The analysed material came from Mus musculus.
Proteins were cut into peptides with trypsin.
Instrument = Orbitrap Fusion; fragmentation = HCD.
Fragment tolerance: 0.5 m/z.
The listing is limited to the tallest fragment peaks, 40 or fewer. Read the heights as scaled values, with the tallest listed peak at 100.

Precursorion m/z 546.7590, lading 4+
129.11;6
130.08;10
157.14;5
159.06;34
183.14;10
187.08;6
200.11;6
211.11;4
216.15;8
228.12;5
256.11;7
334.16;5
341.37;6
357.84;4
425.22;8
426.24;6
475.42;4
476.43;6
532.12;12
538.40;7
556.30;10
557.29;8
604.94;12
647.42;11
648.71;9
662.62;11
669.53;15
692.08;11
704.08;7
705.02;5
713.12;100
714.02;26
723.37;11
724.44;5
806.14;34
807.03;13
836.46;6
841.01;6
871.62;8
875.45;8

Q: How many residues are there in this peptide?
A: Residues: 17.

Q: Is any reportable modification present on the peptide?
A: None to report.

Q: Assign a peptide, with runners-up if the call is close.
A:
#1 QVTNMWSEQERDTFREK (prob. 99%)

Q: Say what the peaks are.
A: y(7)^2+ (476.43) | y(9)^2+ (604.94) | y(10)^2+ (669.53) | y(11)^2+ (713.12) | y(12)^2+ (806.14) | y(13)^2+ (871.62) | b(2) (228.12) | y(1)-18 (129.11) | y(1)-17 (130.08) | b(2)-17 (211.11) | b(4)-18 (425.22) | b(5)-18 (556.30) | a(2) (200.11) | immonium W (159.06)

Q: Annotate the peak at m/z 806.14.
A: At m/z 806.14 the ion is y(12)^2+, which denotes the last 12 residues (WSEQERDTFREK), charge 2+.

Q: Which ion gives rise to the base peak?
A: The peak at m/z 713.12 is y(11)^2+: the last 11 residues (SEQERDTFREK), charge 2+.